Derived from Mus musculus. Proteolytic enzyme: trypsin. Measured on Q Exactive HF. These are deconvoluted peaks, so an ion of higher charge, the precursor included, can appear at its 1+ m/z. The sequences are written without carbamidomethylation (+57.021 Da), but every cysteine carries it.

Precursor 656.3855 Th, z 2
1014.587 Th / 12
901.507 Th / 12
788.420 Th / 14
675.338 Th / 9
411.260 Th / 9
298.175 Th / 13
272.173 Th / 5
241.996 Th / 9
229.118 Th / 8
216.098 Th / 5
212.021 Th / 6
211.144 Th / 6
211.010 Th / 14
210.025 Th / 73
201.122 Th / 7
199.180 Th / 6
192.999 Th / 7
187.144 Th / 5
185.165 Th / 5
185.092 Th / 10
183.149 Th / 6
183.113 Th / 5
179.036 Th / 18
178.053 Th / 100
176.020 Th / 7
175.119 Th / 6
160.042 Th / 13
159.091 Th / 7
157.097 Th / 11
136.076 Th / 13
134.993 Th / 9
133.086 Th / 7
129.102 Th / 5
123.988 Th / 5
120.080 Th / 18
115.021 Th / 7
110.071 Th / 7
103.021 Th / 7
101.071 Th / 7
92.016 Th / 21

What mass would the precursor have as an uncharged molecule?
Using (m/z − 1.00728) × 2, the mass is 1310.756 Da.

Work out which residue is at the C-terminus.
Arginine, R.

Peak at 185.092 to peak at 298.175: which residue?
The gap is 113.083, which matches leucine or isoleucine (L/I), residue mass 113.084.

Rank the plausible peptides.
SPILLINTSTPR
Confidence in the match: 99%

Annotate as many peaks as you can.
175.119 [y1 +R], 272.173 [y2 +P], 675.338 [y6], 788.420 [y7 +I], 901.507 [y8 +L], 1014.587 [y9 +L], 185.092 [b2 +SP], 298.175 [b3 +I], 411.260 [b4 +L], 157.097 [a2]

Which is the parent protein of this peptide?
Synaptonemal complex protein 2 (Sycp2, Q9CUU3), residues 487 to 498.

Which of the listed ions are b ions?
b2, b3 and b4.

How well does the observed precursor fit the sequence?
Theoretical m/z = 656.3852, thus error = +0.5 ppm.

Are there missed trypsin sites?
Zero missed sites.